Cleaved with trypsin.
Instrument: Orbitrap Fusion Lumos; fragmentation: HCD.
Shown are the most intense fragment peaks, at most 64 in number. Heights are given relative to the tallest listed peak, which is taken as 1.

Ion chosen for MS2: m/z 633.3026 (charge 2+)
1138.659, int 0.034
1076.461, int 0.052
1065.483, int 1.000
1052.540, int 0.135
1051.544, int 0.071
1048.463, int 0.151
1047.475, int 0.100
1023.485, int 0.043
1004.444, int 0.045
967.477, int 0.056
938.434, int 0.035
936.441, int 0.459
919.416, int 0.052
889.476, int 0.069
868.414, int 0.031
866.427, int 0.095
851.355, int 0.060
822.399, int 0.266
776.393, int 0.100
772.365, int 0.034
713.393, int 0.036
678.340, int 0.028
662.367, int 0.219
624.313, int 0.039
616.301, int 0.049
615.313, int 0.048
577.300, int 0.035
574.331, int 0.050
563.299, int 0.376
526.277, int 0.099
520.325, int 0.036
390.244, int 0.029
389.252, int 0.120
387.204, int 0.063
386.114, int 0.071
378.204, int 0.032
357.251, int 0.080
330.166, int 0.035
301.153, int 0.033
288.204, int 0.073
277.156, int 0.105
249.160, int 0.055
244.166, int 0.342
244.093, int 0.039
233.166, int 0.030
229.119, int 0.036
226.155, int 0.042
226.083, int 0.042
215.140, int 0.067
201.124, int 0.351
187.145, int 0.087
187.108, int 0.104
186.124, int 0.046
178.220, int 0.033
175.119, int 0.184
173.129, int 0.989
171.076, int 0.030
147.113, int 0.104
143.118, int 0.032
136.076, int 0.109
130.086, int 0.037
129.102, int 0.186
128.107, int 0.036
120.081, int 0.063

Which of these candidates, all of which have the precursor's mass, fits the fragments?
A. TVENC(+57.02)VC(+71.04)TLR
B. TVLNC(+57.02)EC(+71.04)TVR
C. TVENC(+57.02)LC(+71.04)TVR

TVENC(+57.02)VC(+71.04)TLR (A). b and y ions matched in the spectrum: 10 for A, 3 for B and 7 for C.

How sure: fairly confident, 90%
Assigned peaks:
- 175.119: y1 +R
- 288.204: y2 +L
- 389.252: y3 +T
- 563.299: y4 +C(+71.04)
- 662.367: y5 +V
- 822.399: y6 +C(+57.02)
- 936.441: y7 +N
- 1065.483: y8 +E
- 201.124: b2 +TV
- 330.166: b3 +E
- 919.416: y7-NH3
- 1047.475: y8-H2O
- 1048.463: y8-NH3
- 173.129: a2
- 187.145: internal TL-CO
- 215.140: internal TL
- 226.083: internal EN-H2O
- 229.119: internal VE
- 244.093: internal EN